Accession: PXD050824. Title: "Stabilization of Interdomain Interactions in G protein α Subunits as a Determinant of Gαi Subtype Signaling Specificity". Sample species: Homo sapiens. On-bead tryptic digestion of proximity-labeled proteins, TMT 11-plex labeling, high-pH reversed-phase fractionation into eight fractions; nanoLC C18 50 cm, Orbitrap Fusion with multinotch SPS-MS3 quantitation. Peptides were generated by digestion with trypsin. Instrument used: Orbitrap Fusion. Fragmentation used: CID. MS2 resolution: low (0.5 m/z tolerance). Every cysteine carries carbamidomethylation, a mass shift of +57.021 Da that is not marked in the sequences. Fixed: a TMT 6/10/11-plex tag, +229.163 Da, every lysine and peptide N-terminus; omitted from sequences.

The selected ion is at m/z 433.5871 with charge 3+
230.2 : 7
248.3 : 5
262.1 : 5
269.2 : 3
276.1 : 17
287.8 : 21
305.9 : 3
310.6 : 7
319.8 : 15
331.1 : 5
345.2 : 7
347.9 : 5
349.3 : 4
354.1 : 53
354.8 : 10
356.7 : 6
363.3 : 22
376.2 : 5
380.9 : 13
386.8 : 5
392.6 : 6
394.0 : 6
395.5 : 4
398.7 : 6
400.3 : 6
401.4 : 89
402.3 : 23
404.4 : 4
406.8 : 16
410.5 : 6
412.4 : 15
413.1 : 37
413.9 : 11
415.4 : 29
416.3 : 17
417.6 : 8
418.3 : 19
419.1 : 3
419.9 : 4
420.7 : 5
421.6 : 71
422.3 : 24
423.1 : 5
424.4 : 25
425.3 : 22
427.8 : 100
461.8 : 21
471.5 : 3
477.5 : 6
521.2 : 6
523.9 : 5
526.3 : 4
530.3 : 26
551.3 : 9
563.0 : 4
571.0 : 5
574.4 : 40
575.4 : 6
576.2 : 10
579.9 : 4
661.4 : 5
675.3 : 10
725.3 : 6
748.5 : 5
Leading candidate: SPHSSPTK
Chance of being right: 95%
PTMs: only the fixed ones
Error: -0.1 ppm
Bonds covered: 5 of 7
Protein match: Nck-associated protein 5-like (NCKAP5L, Q9HCH0)
Residues: 810-817
Organism: Homo sapiens
Order not fixed by the main ion series: S1-H3
Fragment matches: 276.1 b3++; 287.8 y3++; 319.8 b4++; 363.3 b5++; 376.2 y1; 427.8 p-H2O+++; 477.5 y2; 551.3 b3; 574.4 y3; 575.4 y3 isotope; 661.4 y4; 725.3 b5; 748.5 y5